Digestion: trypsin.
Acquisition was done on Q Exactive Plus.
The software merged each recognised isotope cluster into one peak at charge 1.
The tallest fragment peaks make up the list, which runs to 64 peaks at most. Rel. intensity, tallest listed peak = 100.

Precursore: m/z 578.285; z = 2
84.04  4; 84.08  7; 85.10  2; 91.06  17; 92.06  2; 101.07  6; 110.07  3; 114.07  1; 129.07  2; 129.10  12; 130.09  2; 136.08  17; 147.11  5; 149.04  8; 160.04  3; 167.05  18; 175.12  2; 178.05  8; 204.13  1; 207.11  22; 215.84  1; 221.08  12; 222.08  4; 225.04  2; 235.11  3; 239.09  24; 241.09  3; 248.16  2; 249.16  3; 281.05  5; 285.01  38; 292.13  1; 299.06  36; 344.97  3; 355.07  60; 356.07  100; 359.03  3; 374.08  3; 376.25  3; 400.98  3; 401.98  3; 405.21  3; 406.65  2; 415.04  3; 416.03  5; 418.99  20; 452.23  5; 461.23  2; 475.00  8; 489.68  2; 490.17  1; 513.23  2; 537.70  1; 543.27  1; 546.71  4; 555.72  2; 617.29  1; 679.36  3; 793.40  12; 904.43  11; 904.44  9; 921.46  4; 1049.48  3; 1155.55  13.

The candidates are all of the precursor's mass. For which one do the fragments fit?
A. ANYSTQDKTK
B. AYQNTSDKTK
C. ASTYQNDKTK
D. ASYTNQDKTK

Choice B (AYQNTSDKTK).

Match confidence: high
Identified fragments: Q-NH3 immonium at 84.04 | K-NH3 immonium at 84.08 | Q immonium at 101.07 | y1-H2O at 129.10 | y1-NH3 at 130.09 | Y immonium at 136.08 | y1 at 147.11 | a2 at 207.11 | b2 at 235.11 | y2 at 248.16 | y3 at 376.25 | y8-H2O²⁺ at 452.23 | y8²⁺ at 461.23 | y6 at 679.36 | y7 at 793.40 | y8-NH3 at 904.44 | y8 at 921.46 | parent at 1155.55